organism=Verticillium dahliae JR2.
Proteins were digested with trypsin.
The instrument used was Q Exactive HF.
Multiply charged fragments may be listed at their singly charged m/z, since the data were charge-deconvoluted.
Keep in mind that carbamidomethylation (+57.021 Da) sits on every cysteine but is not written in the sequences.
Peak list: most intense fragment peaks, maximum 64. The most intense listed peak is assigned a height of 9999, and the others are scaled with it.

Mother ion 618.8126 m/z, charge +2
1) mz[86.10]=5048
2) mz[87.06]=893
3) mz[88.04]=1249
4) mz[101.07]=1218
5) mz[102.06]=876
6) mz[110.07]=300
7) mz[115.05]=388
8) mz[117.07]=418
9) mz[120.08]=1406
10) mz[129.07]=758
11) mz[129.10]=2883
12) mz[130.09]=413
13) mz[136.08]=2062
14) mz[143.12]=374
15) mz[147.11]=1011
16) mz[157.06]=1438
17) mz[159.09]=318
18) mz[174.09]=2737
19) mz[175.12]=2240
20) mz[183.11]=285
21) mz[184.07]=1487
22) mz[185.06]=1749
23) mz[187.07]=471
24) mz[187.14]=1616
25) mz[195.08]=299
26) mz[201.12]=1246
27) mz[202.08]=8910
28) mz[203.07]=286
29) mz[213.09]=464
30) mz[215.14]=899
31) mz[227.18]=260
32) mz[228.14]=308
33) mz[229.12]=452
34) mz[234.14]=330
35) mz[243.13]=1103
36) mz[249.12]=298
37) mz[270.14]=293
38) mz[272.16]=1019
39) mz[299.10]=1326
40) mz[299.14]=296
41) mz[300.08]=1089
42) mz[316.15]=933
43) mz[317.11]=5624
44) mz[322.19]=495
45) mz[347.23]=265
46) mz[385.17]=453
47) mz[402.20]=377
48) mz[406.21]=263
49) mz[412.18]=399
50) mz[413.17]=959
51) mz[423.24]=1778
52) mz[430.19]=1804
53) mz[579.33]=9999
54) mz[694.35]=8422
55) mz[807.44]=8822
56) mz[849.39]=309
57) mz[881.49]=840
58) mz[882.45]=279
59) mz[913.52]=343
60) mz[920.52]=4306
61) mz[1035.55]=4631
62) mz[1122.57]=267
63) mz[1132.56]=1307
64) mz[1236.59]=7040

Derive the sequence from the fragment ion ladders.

The precursor ion (m/z 618.8126, charge 2+) has a neutral mass of 1235.611 Da.

With water plus a proton (19.018) as the starting point, the y ladder from the C-terminus reads:
y1 175.12: +156.10 = R
y2 322.19: +147.07 = F
y3 423.24: +101.05 = T
y? 579.33: +156.09 = a gap (could be R, or G + V, in either order)
y? 694.35: +115.02 = D
y? 807.44: +113.09 = L/I
y? 920.52: +113.08 = L/I
y? 1035.55: +115.03 = D
y? 1122.57: +87.02 = S
How far from the last y ion to MH+? 114.05 = N

b series (read from the N-terminus; start 1.007, a proton):
b2 202.08: +201.07 = a gap (could be N + S, in either order)
b3 317.11: +115.03 = D
b4 430.19: +113.08 = L/I

From these steps alone: NSDLLD[156.09]TFR. Mass does not tell L from I, so L stands for either.

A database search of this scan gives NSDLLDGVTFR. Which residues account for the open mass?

156.09: GV, 156.090 by calculation
The whole peptide comes to 1235.615 Da, against 1235.611 measured.

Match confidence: very high, 99%
Marked peaks: 86.10 imm. L/I, 87.06 a_1, 88.04 imm. D, 120.08 imm. F, 174.09 a_2, 175.12 y_1, 183.11 VT-H2O internal, 184.07 b_2-H2O, 185.06 b_2-NH3, 201.12 VT internal, 202.08 b_2, 203.07 SD internal, 227.18 LL internal, 229.12 DL internal, 249.12 TF internal, 299.10 b_3-H2O, 300.08 b_3-NH3, 316.15 SDL internal, 317.11 b_3, 322.19 y_2, 402.20 a_4, 406.21 y_3-NH3, 412.18 b_4-H2O, 413.17 b_4-NH3, 423.24 y_3, 430.19 b_4, 579.33 y_5, 694.35 y_6, 807.44 y_7, 920.52 y_8, 1035.55 y_9, 1122.57 y_10